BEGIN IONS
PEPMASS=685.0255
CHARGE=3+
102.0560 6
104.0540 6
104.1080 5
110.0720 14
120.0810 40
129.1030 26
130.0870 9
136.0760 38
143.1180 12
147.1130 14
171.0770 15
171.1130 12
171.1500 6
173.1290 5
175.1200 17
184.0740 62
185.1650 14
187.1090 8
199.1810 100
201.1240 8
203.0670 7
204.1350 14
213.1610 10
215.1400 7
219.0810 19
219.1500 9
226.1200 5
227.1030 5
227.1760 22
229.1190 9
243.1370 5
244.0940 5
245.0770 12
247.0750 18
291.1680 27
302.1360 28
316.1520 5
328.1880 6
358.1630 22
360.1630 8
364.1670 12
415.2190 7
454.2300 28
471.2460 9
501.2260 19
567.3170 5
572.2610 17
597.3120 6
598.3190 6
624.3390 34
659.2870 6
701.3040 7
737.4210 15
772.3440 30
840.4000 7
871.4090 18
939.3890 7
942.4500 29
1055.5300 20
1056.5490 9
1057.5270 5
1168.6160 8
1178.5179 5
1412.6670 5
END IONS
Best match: LISDVIDELLAVAEAHGC(cam)K
Reliability: 99%
PTMs: carbamidomethylation on C18
Elemental formula: C89H149N23O30S
Calculated mass: 2052.0561 Da
Error: -0.7 ppm
Matched intensity: 44%
Bond coverage: 11 of 18
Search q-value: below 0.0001
Assignments:
102.0560: immonium E
110.0720: immonium H
129.1030: y1-18
130.0870: y1-17
147.1130: y1
199.1810: a2
227.1760: b2
302.1360: internal SDV
316.1520: internal ISD
328.1880: internal DVI
358.1630: internal IDE
364.1670: y3
415.2190: internal ISDV
471.2460: internal IDEL
501.2260: y4
572.2610: y5
701.3040: y6
772.3440: y7
871.4090: y8
942.4500: y9
1055.5300: y10
1168.6160: y11

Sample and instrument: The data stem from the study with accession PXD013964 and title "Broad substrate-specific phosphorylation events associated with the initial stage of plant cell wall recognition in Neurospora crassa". Material from Neurospora crassa was analysed. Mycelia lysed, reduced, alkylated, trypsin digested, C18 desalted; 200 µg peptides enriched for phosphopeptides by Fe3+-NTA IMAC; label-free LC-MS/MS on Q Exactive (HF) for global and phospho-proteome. Sample details: strain: FGSC 2489; genotype: wild type; medium: Vogel's salts, pre-grown on 2% sucrose; treatment: D-xylose; dose: 2 mM; time: 2 minute. The digest was prepared with trypsin.